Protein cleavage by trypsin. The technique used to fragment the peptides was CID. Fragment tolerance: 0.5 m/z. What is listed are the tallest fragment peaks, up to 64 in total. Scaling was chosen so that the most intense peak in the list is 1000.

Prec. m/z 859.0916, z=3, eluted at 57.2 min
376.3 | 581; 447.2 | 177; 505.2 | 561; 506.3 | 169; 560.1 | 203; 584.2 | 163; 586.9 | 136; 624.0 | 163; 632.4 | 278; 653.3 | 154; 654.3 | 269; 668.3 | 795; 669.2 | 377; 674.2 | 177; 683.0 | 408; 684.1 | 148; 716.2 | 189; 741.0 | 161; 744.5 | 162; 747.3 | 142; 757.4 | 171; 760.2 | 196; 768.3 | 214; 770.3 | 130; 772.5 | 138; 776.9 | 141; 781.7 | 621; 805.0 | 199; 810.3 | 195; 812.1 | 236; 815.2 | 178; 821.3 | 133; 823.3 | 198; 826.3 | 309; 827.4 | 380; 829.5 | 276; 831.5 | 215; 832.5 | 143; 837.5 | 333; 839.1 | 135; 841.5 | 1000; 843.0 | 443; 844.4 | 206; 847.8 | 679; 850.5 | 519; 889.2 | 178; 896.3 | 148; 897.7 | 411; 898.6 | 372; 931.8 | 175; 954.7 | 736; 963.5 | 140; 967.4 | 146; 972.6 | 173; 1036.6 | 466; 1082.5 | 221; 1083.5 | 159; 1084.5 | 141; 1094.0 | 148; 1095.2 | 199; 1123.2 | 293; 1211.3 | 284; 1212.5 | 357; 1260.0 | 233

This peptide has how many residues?
The peptide is 18 residues long.

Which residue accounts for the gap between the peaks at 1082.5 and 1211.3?
A residue mass of 129.0, that of glutamate (E), matches the observed gap of 128.8.

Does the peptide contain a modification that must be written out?
Yes, report a TMT 6/10/11-plex tag on the N-terminus and a TMT 6/10/11-plex tag on K18.

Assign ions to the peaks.
376.3 is y1 +K[TMT6plex] | 505.2 is y2 +E | 668.3 is y3 +Y | 781.7 is y4 +L | 967.4 is y6 +DA | 654.3 is y9²⁺ +PDQ | 683.0 is y10²⁺ +G | 747.3 is y11²⁺ +E | 812.1 is y12²⁺ +E | 653.3 is b3 +[TMT6plex]-YFL | 1082.5 is b7 | 1211.3 is b8 +E | 741.0 is b11²⁺ +GPD | 805.0 is b12²⁺ +Q | 897.7 is b14²⁺ +DA | 954.7 is b15²⁺ +L | 506.3 is y2+i | 669.2 is y3+i | 1083.5 is b7+i

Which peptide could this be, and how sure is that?
[TMT6plex]-YFLNEGEEGPDQDALYEK[TMT6plex]
Match confidence: near certain, 99%

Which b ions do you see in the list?
b3, b7, b8, b11, b12, b14 and b15.